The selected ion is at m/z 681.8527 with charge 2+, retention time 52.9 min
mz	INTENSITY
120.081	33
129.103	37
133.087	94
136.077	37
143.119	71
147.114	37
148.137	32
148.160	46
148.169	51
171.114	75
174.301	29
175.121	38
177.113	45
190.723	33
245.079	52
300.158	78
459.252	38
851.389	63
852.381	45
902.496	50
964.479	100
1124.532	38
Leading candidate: GLEVINDYHFR [secure, 99%]
Mods: none | Formula: C62H91N17O18 | Calculated monoisotopic mass: 1361.6728 Da | Precursor error: +13.2 ppm | Intensity explained: 47% | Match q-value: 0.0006 | Measured neutral mass: 1361.691 Da | Order not shown by the fragments: G1-L2, N6-Y8, H9-F10
Fragment assignments:
- 120.081: Imm-F
- 136.077: Imm-Y
- 143.119: a2
- 171.114: b2
- 175.121: y1
- 300.158: b3
- 459.252: y3
- 851.389: y6
- 964.479: y7

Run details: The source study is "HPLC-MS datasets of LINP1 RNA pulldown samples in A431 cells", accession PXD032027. This one is from Homo sapiens. RNA pulldown proteins separated by SDS-PAGE, Coomassie stained, in-gel trypsin digested, ZipTip C18 desalted, analysed by LC-MS/MS on an Orbitrap Fusion in positive mode; searched with Proteome Discoverer 2.1. Sample conditions: strain: A431; extract: RNA pulldown, in-gel tryptic digest. Digestion: trypsin. The spectra come from Orbitrap Fusion, and fragmentation was by HCD.